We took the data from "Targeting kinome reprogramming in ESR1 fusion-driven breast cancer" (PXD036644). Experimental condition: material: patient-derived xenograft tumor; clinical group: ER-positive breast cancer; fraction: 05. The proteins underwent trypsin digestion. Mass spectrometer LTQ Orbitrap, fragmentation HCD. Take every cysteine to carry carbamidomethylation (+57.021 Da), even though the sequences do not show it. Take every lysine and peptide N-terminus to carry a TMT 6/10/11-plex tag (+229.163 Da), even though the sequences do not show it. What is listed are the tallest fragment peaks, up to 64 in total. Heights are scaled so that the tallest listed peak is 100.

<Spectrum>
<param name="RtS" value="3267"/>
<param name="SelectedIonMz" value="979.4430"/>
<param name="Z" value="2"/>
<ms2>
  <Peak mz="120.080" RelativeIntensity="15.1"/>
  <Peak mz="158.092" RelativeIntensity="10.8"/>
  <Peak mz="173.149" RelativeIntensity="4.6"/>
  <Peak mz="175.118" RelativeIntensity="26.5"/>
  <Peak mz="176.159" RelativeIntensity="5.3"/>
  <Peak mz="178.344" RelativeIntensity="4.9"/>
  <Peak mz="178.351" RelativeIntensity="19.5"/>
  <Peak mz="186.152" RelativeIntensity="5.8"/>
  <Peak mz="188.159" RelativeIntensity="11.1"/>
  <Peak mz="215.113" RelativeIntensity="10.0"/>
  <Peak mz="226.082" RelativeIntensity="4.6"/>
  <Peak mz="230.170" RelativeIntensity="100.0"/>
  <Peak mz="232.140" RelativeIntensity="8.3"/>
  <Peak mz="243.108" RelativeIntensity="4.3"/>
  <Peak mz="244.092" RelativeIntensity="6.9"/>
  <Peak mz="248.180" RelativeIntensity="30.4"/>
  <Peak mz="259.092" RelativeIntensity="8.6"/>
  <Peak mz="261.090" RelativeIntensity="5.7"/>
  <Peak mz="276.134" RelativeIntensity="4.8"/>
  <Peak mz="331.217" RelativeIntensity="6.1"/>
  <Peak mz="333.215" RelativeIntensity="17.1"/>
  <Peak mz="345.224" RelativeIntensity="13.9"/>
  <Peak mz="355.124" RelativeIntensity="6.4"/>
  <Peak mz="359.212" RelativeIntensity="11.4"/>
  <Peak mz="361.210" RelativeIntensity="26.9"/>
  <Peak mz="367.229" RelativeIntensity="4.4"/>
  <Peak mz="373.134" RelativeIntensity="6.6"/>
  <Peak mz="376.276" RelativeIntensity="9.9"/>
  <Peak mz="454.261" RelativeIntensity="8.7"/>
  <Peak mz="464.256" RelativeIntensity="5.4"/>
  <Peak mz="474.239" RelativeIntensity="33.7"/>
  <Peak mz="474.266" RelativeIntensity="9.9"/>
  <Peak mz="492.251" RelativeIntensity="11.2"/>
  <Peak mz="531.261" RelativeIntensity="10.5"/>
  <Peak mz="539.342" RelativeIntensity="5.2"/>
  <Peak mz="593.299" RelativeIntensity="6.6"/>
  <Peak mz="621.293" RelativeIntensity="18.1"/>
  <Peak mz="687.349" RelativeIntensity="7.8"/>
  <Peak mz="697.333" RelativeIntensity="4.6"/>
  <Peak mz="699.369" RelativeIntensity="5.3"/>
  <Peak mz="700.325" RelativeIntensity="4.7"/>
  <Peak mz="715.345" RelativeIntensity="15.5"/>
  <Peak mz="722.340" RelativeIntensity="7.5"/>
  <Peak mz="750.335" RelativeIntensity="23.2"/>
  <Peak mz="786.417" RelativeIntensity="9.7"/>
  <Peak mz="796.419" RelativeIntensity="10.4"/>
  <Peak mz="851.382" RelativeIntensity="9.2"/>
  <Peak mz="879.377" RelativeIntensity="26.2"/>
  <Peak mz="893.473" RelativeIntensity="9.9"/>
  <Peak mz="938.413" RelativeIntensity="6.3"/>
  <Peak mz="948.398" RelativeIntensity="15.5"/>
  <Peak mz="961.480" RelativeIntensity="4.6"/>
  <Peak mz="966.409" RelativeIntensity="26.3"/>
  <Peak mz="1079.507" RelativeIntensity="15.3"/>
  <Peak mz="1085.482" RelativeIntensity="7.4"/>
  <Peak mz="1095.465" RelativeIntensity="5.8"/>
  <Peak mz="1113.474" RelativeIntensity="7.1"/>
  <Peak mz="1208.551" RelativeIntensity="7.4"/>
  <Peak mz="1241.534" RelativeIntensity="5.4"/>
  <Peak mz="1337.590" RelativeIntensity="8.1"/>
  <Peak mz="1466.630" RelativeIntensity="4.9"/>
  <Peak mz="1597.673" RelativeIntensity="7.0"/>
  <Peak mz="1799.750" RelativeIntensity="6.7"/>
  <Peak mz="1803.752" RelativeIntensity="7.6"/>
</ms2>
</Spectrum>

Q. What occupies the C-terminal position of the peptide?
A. Arginine (R).

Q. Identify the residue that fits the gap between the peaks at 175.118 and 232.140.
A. The match is glycine (G): gap 57.022, residue mass 57.021.

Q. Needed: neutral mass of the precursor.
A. The expression (m/z − 1.00728) × 2 evaluates to 1956.871 Da.

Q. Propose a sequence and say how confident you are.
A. MMEEESFQNEEIGR 99%

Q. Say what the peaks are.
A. 230.17 is intact tag, 474.24 is b2-H2O, 361.21 is b1, 175.12 is y1, 966.41 is b6, 879.38 is b5, 750.34 is b4, 621.29 is b3, 333.22 is a1, 948.40 is b6-H2O, 1079.51 is y9, 120.08 is F immonium, 345.22 is y3, 492.25 is b2, 158.09 is y1-NH3, 215.11 is y2-NH3, 474.27 is y4, 851.38 is a5, 259.09 is internal EE, 232.14 is y2, 1337.59 is y11, 722.34 is a4, 1085.48 is a7, 1208.55 is y10, 1113.47 is b7, 1597.67 is y13, 244.09 is internal NE, 593.30 is a3, 373.13 is internal NEE, 355.12 is internal NEE-H2O, 938.41 is a6, 1095.47 is b7-H2O, 261.09 is internal ME, 464.26 is a2, 1241.53 is b8, 1466.63 is y12, 276.13 is internal FQ, 700.33 is y6-NH3, 226.08 is internal NE-H2O, 243.11 is internal QN

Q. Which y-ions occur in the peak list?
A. y1, y2, y3, y4, y9, y10, y11, y12 and y13.

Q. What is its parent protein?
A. Spermatogenesis-associated protein 20 (SPATA20, Q8TB22, Homo sapiens), residues 115 to 128 (shared; other genes: 1).

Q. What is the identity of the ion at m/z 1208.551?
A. The peak at m/z 1208.551 is the ion y10, which here means the last 10 residues (ESFQNEEIGR), charge 1+.